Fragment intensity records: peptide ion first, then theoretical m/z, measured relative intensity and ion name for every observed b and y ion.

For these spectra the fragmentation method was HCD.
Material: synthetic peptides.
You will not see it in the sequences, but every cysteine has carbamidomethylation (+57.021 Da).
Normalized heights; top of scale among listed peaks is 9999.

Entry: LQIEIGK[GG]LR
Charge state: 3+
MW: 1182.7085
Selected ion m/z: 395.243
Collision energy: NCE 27
(175.119, 1100) y1
(242.150, 5800) b2
(265.674, 1200) y3++
(288.203, 3300) y2
(294.185, 400) y4++
(350.727, 1100) y5++
(355.234, 1100) b3
(471.790, 400) y7++
(484.277, 1899) b4
(530.341, 3899) y3
(587.362, 9999) y4
(597.361, 200) b5
(700.446, 5898) y5
(829.489, 3798) y6
//

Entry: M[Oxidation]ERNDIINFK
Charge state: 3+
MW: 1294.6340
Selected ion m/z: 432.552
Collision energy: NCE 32
(147.113, 5200) y1
(217.097, 300) b3++
(261.158, 500) y4++
(274.118, 300) b4++
(294.181, 7597) y2
(331.632, 3000) b5++
(408.224, 7402) y3
(432.235, 1200) y7++
(510.285, 500) y8++
(521.308, 9999) y4
(547.229, 700) b4
(574.807, 1000) y9++
(634.392, 1300) y5
(662.256, 7797) b5
(775.340, 1400) b6
//

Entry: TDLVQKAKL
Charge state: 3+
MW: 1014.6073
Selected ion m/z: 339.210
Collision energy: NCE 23
(132.102, 1000) y1
(217.082, 1999) b2
(260.197, 900) y2
(294.197, 400) y5++
(330.166, 700) b3
(331.234, 900) y3
(343.732, 3798) y6++
(400.274, 5698) y7++
(429.234, 200) b4
(442.764, 200) b8++
(457.787, 9999) y8++
(459.329, 1899) y4
(587.388, 4599) y5
(686.456, 4299) y6
//

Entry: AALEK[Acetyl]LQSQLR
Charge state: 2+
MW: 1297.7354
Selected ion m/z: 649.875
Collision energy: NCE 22
(143.081, 400) b2
(175.119, 2400) y1
(256.166, 1899) b3
(288.203, 3100) y2
(385.208, 2199) b4
(416.262, 1899) y3
(457.775, 500) y7++
(503.294, 8197) y4
(522.296, 2700) y8++
(555.314, 4299) b5
(578.838, 9999) y9++
(614.356, 1200) y10++
(631.352, 8598) y5
(668.398, 5497) b6
(744.436, 7099) y6
(796.456, 4099) b7
(883.488, 1100) b8
(914.542, 4399) y7
(1011.547, 1500) b9
(1043.584, 2900) y8
(1124.631, 1700) b10
(1156.668, 500) y9
//

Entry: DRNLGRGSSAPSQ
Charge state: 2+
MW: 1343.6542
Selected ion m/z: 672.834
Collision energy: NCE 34
(147.076, 800) y1
(234.108, 500) y2
(272.135, 400) b2
(331.161, 3100) y3
(356.696, 200) b6++
(386.178, 300) b3
(402.198, 300) y4
(428.723, 200) b8++
(472.239, 300) b9++
(499.262, 300) b4
(507.757, 700) b10++
(556.284, 300) b5
(599.800, 700) b12++
(615.321, 9999) y12++
(633.284, 200) y7
(712.385, 200) b6
(846.406, 400) y9
(959.490, 300) y10
(1073.533, 800) y11
//

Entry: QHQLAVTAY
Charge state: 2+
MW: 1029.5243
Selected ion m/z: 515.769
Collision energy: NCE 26
(182.081, 9999) y1
(253.118, 5698) y2
(266.125, 400) b2
(289.656, 400) b5++
(339.190, 500) b6++
(354.166, 1899) y3
(389.714, 1600) b7++
(394.183, 500) b3
(425.233, 500) b8++
(453.234, 200) y4
(507.267, 1000) b4
(578.305, 3000) b5
(677.373, 5898) b6
(778.421, 2900) b7
(849.458, 3601) b8
//

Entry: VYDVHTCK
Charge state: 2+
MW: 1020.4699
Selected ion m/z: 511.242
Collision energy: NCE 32
(147.113, 700) y1
(263.139, 1899) b2
(273.129, 600) y4++
(307.143, 1500) y2
(322.663, 1100) y5++
(378.166, 2900) b3
(380.176, 1500) y6++
(408.191, 3701) y3
(461.708, 5000) y7++
(477.234, 100) b4
(545.250, 4099) y4
(614.293, 400) b5
(644.318, 3300) y5
(715.341, 200) b6
(759.345, 9999) y6
(875.372, 100) b7
(922.409, 5898) y7
//

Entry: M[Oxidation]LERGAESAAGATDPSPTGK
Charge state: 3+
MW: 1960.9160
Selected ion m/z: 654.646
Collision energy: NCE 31
(147.113, 300) y1
(204.134, 700) y2
(261.127, 300) b2
(293.663, 700) y6++
(305.182, 200) y3
(337.668, 300) b6++
(351.177, 200) y7++
(401.701, 200) y8++
(402.189, 1000) b7++
(402.235, 3200) y4
(445.705, 3501) b8++
(481.224, 1400) b9++
(489.267, 600) y5
(501.249, 200) y11++
(516.743, 1100) b10++
(545.253, 1300) b11++
(546.270, 200) b4
(580.772, 200) b12++
(586.320, 9999) y6
(631.296, 300) b13++
(674.329, 700) b6
(701.346, 1700) y7
(802.394, 2700) y8
(803.372, 1899) b7
(829.378, 100) b17++
(851.406, 200) y18++
(873.431, 1200) y9
(890.404, 1400) b8
(930.453, 4099) y10
(961.441, 2400) b9
(1001.490, 1400) y11
(1032.478, 1300) b10
(1072.527, 100) y12
(1089.499, 800) b11
(1159.559, 100) y13
(1160.536, 400) b12
(1376.611, 100) b14
//

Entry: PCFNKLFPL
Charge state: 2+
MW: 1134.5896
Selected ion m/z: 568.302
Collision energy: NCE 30
(229.155, 9999) y2
(258.091, 1400) b2
(376.223, 900) y3
(405.159, 300) b3
(454.228, 300) b7++
(502.755, 200) b8++
(519.202, 300) b4
(647.297, 1000) b5
(731.445, 200) y6
(760.381, 1200) b6
(878.513, 500) y7
(907.449, 2800) b7
(1038.544, 400) y8
//

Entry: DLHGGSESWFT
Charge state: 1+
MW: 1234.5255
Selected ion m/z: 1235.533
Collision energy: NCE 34
(267.134, 400) y2
(366.177, 9999) b3
(423.199, 3300) b4
(453.213, 200) y3
(480.220, 3501) b5
(567.252, 3100) b6
(696.295, 4199) b7
(783.327, 3798) b8
(870.363, 500) y8
(969.406, 1600) b9
(1007.422, 1700) y9
(1116.474, 1100) b10
(1120.506, 200) y10
//